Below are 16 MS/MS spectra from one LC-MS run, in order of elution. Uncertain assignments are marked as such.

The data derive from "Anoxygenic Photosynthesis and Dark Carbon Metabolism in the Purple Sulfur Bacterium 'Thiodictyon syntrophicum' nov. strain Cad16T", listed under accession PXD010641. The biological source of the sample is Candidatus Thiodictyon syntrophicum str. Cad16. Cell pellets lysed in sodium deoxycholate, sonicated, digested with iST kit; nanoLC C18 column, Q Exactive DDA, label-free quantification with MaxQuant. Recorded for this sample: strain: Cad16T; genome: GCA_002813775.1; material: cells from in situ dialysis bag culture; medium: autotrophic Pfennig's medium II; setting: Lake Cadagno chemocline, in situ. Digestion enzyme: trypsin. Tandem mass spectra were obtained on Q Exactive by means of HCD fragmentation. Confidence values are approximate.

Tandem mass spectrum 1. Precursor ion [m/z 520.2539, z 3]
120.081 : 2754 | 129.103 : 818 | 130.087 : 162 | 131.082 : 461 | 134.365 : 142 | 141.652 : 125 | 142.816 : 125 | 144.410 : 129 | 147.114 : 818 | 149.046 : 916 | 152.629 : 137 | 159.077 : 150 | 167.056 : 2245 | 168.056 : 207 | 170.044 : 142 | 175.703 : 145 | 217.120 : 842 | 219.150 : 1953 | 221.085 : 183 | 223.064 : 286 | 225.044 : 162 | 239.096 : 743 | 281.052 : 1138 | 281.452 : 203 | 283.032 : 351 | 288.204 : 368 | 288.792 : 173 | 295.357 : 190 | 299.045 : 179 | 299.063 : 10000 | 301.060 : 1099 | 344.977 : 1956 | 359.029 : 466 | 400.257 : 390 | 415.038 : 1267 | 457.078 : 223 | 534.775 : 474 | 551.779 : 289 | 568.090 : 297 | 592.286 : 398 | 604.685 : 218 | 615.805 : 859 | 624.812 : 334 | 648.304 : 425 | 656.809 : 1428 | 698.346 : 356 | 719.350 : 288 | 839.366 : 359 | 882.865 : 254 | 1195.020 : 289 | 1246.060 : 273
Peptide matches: {"VFEDGNM[Oxidation]GHRPGVK": "strong"}
Theoretical neutral mass: 1557.7358 Da
Intensity explained: 25%
Protein: Glutamine synthetase (THSYN_00045, A0A2K8U1V3)
Protein positions: 162-175
Peaks accounted for:
120.081: immonium F
219.150: a2
656.809: y12 2+
129.103: y1-H2O
147.114: y1
534.775: y10 2+
592.286: y11 2+
400.257: y4
624.812: y12-CH4SO 2+
130.087: y1-NH3

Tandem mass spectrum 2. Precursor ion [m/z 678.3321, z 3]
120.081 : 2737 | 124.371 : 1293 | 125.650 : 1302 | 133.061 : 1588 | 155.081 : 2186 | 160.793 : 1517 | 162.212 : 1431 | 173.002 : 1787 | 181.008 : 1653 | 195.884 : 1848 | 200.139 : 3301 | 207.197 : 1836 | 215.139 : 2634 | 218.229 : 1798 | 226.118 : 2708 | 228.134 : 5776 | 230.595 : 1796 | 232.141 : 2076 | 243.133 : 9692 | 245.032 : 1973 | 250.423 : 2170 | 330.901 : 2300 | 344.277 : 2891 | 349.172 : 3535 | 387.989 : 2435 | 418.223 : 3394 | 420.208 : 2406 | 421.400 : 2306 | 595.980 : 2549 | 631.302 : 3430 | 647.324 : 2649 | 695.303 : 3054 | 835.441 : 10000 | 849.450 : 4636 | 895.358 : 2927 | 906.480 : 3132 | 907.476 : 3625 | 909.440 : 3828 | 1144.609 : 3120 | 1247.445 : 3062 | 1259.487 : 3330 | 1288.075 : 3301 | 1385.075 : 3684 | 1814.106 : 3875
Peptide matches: {"NAHGLTALGAAM[Oxidation]TLM[Oxidation]QASDK": "strong"}
Theoretical neutral mass: 2031.9718 Da
Intensity explained: 29%
Peaks accounted for:
835.441: b9
909.440: y8
907.476: b10 isotope
349.172: y3
631.302: y6-CH4SO
418.223: b9 2+
906.480: b10
695.303: y6
647.324: b7-H2O
420.208: y4

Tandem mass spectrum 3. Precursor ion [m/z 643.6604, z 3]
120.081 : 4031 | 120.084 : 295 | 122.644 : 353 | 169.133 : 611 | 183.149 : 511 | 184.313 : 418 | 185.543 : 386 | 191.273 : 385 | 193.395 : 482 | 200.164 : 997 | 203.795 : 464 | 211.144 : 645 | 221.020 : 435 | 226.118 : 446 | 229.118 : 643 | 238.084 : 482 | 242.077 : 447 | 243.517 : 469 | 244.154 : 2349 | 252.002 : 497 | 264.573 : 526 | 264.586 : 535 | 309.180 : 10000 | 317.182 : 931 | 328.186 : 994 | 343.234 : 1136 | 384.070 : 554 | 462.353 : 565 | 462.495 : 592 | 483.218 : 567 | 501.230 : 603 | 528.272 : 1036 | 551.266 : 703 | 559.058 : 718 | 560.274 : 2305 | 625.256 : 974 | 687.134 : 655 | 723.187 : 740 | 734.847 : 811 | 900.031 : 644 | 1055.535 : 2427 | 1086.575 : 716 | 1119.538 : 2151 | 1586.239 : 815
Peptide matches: {"AAGSDVPIVPGATM[Oxidation]DSTPVK": "weak"}
Peaks accounted for:
1055.535: y11-CH4SO
560.274: y11 2+
1119.538: y11
343.234: y3
528.272: y11-CH4SO 2+
551.266: y11-H2O 2+
501.230: b6
483.218: b6-H2O

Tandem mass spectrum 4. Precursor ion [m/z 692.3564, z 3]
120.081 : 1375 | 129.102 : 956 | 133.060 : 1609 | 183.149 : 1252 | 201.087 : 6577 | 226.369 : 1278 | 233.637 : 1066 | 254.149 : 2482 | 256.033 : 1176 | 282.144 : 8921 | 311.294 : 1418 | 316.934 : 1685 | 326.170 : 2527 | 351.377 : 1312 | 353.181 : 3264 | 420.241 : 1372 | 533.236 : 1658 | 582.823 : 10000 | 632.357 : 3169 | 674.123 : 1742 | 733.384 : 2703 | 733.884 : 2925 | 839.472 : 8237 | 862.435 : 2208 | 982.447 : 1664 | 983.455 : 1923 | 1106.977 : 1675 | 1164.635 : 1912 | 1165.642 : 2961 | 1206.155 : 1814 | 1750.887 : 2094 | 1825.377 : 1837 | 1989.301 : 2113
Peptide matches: {"[Gln->pyro-Glu]-QAVAEQSDVPLDPAREPAAK": "strong"}
Theoretical neutral mass: 2074.0331 Da
Intensity explained: 62%
Protein: DUF1840 domain-containing protein (THSYN_13635, A0A2K8U8M0)
Protein positions: 51-70
Peaks accounted for:
582.823: y11 2+
282.144: b3
839.472: y8
201.087: int. AE
353.181: b4
632.357: y12 2+
733.884: y14 2+ isotope
733.384: y14 2+
326.170: int. PLD
254.149: a3
1164.635: y11
420.241: y8 2+
129.102: y1-H2O

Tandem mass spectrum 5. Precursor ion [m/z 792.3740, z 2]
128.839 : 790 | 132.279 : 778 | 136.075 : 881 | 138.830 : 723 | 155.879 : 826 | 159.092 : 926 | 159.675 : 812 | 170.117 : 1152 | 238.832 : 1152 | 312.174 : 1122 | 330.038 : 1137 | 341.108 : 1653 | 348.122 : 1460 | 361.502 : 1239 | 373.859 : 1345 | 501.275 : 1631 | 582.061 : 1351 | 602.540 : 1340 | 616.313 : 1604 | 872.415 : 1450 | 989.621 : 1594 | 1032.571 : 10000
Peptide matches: {"M[Oxidation]EAGM[Oxidation]PESFNVLVK": "weak"}
Peaks accounted for:
1032.571: y9
348.122: b3

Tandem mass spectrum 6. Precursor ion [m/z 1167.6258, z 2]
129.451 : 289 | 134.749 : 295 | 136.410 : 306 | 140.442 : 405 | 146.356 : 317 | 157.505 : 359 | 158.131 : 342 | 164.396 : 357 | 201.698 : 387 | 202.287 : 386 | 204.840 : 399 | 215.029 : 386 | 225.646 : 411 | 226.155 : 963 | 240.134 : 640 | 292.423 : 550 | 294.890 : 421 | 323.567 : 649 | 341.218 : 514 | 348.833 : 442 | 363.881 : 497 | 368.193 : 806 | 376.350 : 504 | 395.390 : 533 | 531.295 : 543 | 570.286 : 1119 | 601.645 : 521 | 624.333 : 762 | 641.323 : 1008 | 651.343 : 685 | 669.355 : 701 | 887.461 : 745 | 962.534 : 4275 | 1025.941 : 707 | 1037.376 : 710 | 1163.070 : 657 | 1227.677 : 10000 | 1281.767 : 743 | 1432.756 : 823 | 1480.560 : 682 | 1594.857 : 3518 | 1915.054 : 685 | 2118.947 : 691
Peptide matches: {"LDAVAAGAAPAAQPPAPPAPTSAPKP": "weak"}
Peaks accounted for:
1227.677: y13
962.534: y10
1594.857: y17
226.155: y2-H2O
368.193: int. PAAQ
669.355: b8
651.343: b8-H2O
240.134: int. AAP
531.295: int. PPAPPA
341.218: y3

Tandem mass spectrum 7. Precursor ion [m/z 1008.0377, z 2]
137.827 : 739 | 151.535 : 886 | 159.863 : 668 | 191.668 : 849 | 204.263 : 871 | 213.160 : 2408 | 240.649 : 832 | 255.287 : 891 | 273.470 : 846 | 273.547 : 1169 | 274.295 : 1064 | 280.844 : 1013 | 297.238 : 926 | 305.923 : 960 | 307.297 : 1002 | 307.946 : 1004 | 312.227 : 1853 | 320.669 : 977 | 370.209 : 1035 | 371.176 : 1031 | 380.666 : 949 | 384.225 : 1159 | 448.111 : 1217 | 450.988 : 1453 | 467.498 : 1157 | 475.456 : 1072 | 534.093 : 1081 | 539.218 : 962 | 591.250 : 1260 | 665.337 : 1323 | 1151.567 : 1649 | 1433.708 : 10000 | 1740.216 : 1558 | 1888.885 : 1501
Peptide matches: {"VLVVGNPANTNAYIAGNTAR": "weak"}
Peaks accounted for:
1433.708: y14
213.160: b2
312.227: b3
1151.567: y11
370.209: int. VVGN

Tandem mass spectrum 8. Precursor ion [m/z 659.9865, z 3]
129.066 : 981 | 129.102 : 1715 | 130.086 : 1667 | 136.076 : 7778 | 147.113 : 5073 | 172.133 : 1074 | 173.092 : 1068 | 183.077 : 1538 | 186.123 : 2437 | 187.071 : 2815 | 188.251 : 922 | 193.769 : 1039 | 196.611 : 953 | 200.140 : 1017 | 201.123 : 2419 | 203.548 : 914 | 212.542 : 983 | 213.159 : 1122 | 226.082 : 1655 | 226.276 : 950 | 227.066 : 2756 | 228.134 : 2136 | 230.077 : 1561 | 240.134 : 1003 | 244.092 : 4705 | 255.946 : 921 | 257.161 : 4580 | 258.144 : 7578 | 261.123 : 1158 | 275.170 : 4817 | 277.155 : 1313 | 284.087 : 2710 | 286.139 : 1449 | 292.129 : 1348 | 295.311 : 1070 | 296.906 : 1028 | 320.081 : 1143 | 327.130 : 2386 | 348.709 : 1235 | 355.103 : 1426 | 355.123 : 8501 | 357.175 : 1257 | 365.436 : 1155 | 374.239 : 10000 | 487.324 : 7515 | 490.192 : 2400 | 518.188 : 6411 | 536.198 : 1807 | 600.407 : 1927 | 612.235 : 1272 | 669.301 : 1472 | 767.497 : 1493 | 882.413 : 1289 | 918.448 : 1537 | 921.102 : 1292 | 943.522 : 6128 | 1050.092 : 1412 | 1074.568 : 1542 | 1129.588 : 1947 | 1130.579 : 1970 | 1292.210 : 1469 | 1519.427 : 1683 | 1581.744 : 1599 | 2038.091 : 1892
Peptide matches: {"EDGAYIEAGENDNLIVQK": "strong"}
Theoretical neutral mass: 1976.9327 Da
Intensity explained: 66%
Protein: Phosphate ABC transporter substrate-binding protein (THSYN_05760, A0A2K8U645)
Protein positions: 215-232
Peaks accounted for:
374.239: y3
355.123: b4-H2O
136.076: immonium Y
258.144: y2-NH3
487.324: y4
518.188: b5-H2O
943.522: y8
147.113: y1
275.170: y2
244.092: int. EN
257.161: y2-H2O
187.071: int. GE
227.066: b2-H2O
284.087: b3-H2O
228.134: int. NL
1129.588: y10
600.407: y5
536.198: b5
129.102: y1-H2O
130.086: y1-NH3
226.082: int. EN-H2O
230.077: int. ND
292.129: int. GAY
277.155: int. YI
213.159: int. IV
200.140: int. NL-CO
129.066: int. GA

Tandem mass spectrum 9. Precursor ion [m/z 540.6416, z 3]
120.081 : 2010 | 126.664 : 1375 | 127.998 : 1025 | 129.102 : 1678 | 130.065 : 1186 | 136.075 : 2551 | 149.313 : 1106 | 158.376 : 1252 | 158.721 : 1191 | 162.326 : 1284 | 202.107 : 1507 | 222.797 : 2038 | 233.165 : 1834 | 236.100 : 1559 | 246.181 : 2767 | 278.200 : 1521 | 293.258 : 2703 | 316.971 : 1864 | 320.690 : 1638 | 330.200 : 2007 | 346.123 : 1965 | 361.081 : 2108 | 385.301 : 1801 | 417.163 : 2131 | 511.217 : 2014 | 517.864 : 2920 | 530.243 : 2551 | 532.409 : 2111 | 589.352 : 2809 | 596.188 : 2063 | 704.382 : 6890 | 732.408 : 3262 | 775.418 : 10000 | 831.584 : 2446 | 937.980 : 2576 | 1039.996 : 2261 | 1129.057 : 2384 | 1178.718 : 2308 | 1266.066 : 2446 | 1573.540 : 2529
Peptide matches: {"MKVPYLLADETIVK": "strong"}
Theoretical neutral mass: 1618.9004 Da
Intensity explained: 36%
Protein: Light-harvesting protein (THSYN_30995, A0A2K8UII6)
Protein positions: 1-14
Peaks accounted for:
775.418: y7
704.382: y6
732.408: b6
589.352: y5
246.181: y2
136.075: immonium Y
417.163: int. ADET
346.123: int. DET
129.102: y1-H2O

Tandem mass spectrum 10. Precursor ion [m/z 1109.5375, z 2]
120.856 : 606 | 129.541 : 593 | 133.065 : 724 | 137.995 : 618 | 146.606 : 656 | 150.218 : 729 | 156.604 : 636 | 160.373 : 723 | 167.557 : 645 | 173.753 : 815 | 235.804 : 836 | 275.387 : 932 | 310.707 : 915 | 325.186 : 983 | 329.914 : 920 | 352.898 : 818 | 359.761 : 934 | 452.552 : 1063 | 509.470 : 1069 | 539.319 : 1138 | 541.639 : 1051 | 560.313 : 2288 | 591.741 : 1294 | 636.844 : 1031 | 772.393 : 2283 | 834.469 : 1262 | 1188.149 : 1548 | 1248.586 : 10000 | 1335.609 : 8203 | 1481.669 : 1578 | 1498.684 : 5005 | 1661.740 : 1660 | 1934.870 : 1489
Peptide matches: {"LGLTATYYSPDTYPDTVNAR": "strong"}
Theoretical neutral mass: 2217.0590 Da
Intensity explained: 58%
Protein: Beta-lactamase-related domain-containing protein (THSYN_27055, A0A2K8UFB4)
Protein positions: 223-242
Peaks accounted for:
1248.586: y11
1335.609: y12
1498.684: y13
560.313: y5
772.393: y7
1661.740: y14
1934.870: y17
539.319: b6-H2O

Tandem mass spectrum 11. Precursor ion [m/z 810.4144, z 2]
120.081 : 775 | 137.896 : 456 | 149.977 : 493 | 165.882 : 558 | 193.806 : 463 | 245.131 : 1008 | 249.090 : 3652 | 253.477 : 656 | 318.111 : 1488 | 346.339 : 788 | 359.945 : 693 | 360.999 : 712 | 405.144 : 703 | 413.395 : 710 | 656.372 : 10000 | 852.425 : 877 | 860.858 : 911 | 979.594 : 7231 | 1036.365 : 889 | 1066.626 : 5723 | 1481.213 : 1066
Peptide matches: {"M[Oxidation]TSSMSPLIPGDVLR": "strong"}
Theoretical neutral mass: 1618.8059 Da
Intensity explained: 72%
Protein: Poly(3-hydroxyalkanoate) polymerase subunit PhaE (THSYN_06905, A0A2K8UGH2)
Protein positions: 126-140
Peaks accounted for:
656.372: y6
979.594: y9
1066.626: y10
249.090: b2
318.111: b3-H2O
405.144: b4-H2O

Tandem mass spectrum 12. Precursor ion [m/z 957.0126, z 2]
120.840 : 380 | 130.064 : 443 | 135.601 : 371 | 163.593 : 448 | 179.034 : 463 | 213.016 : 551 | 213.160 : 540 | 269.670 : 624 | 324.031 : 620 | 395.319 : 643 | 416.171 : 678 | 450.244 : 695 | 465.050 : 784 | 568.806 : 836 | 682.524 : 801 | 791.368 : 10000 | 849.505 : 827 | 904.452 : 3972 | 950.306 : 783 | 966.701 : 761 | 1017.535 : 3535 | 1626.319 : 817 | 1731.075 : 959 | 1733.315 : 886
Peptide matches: {"LVGEGAGAQLLIPEDFQR": "strong"}
Theoretical neutral mass: 1912.0054 Da
Intensity explained: 60%
Protein: Outer membrane protein assembly factor BamC (THSYN_24400, A0A2K8UHA3)
Protein positions: 251-268
Peaks accounted for:
791.368: y6
904.452: y7
1017.535: y8
450.244: y3
213.160: b2

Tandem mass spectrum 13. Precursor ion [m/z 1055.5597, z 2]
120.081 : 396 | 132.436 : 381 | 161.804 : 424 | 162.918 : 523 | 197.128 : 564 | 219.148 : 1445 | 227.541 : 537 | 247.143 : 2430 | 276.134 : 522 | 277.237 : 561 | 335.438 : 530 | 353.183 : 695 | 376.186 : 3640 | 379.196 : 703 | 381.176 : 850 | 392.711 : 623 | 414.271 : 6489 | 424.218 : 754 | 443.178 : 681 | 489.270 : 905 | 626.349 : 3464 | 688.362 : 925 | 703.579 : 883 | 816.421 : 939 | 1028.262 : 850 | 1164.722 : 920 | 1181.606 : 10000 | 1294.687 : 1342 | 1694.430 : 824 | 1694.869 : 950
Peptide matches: {"FVEIQAQIPTDEIPDPAVK": "strong"}
Theoretical neutral mass: 2109.0994 Da
Intensity explained: 75%
Protein: Uncharacterized protein (THSYN_22205, A0A2K8UCR9)
Protein positions: 114-132
Peaks accounted for:
1181.606: y11
414.271: y4
376.186: b3
626.349: y6
247.143: b2
219.148: a2
1294.687: y12
816.421: b7
688.362: b6
489.270: b4
381.176: int. PDPA
443.178: int. PTDE
120.081: immonium F

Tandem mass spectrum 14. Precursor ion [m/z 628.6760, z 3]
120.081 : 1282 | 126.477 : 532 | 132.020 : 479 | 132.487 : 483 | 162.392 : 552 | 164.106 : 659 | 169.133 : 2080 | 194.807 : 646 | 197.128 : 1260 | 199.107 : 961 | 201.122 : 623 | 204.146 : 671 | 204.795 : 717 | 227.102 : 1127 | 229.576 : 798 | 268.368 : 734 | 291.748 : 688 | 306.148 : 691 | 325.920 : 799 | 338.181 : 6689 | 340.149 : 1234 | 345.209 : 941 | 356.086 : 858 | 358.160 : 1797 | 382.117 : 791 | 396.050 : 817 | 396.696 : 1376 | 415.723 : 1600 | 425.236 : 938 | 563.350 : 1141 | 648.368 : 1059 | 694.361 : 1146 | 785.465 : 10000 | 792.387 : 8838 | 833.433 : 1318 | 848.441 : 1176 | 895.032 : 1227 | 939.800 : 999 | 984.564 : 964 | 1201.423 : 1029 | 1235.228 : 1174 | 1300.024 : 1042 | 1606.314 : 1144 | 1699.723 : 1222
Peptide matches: {"VPVAPVESSLLPEIDYR": "strong"}
Theoretical neutral mass: 1883.0040 Da
Intensity explained: 39%
Protein: ATP-dependent RNA helicase RhlB (rhlB, A0A2K8U8S2)
Protein positions: 379-395
Peaks accounted for:
792.387: y6
338.181: y2
169.133: a2
358.160: int. EID
396.696: y6 2+
197.128: b2
340.149: int. EID-H2O
848.441: b9-H2O
563.350: b6

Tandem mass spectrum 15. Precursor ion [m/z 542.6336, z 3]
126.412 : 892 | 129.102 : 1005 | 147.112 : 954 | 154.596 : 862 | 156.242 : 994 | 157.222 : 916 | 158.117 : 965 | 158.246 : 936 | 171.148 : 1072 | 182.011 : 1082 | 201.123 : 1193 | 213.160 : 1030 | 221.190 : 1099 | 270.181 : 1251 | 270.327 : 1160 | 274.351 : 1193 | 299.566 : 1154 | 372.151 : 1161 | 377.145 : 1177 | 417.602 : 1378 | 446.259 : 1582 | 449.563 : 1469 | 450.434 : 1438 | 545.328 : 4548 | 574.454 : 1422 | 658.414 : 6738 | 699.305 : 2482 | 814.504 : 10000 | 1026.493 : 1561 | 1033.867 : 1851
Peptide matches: {"NEQAGQALGVLVDALK": "strong"}
Theoretical neutral mass: 1624.8784 Da
Intensity explained: 56%
Protein: Peptidase M16 (THSYN_19615, A0A2K8UBH5)
Protein positions: 381-396
Peaks accounted for:
814.504: y8
658.414: y6
545.328: y5
699.305: b7
446.259: y4
270.181: int. LGV
372.151: b3
213.160: int. VL
129.102: y1-H2O
147.112: y1

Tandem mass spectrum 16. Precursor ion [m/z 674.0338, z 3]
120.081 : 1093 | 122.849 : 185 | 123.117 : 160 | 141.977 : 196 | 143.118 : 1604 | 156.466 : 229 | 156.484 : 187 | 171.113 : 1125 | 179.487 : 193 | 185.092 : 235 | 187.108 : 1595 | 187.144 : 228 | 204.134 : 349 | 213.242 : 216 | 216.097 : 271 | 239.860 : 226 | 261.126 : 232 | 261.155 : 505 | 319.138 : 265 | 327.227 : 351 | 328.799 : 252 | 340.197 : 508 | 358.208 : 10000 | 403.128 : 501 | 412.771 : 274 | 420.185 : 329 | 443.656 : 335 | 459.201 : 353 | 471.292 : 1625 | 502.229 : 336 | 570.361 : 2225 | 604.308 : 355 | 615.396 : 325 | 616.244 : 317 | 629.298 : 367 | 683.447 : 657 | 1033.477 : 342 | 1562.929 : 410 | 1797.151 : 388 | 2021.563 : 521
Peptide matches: {"GLIDGTM[Oxidation]ITGFNTLVIPGGK": "strong"}
Theoretical neutral mass: 2019.0711 Da
Intensity explained: 75%
Protein: phosphoribulokinase (THSYN_02700, A0A2K8U3I8)
Protein positions: 249-268
Peaks accounted for:
358.208: y4
570.361: y6
471.292: y5
143.118: a2
187.108: y2-NH3
171.113: b2
120.081: immonium F
683.447: y7
340.197: y4-H2O
261.155: y3
204.134: y2
420.185: int. TGFN
216.097: int. NT
319.138: int. GFN
261.126: int. M[Oxidation]I